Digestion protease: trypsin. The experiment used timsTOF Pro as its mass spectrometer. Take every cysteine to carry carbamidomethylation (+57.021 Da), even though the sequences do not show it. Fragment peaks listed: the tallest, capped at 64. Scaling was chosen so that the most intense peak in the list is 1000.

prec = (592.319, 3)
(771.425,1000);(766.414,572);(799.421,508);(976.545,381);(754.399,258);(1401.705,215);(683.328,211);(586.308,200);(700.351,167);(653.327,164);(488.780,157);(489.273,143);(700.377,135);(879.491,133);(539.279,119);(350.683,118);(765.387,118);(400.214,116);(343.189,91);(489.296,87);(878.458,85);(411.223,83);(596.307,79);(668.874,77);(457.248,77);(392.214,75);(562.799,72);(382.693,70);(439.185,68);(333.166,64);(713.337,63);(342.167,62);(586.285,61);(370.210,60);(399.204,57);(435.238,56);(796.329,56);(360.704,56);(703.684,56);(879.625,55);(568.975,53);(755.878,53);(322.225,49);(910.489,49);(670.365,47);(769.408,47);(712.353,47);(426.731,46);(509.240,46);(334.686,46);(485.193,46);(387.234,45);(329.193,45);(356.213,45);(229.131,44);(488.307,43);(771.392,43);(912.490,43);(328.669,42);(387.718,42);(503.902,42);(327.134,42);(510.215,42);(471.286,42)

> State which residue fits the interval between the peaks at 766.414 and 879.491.
Observed difference: 113.077. Matching residue: leucine or isoleucine (L/I). Residue mass: 113.084.

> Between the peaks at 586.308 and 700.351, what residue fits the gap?
Spacing 114.043 -> asparagine (N), residue mass 114.043.

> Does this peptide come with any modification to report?
Nope.

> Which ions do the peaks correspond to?
771.425 a6
766.414 y6
799.421 b6
976.545 y8
683.328 b5-NH3
586.308 b4
700.351 b5
653.327 y5
488.780 y8++
879.491 y7
539.279 y4
350.683 b5++
400.214 b6++
878.458 b7-H2O
411.223 y3
342.167 b5-NH3++
471.286 b3

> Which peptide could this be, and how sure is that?
RKWDNVPILNQYTK, probability 0.99

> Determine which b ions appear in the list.
b3, b4, b5 and b6.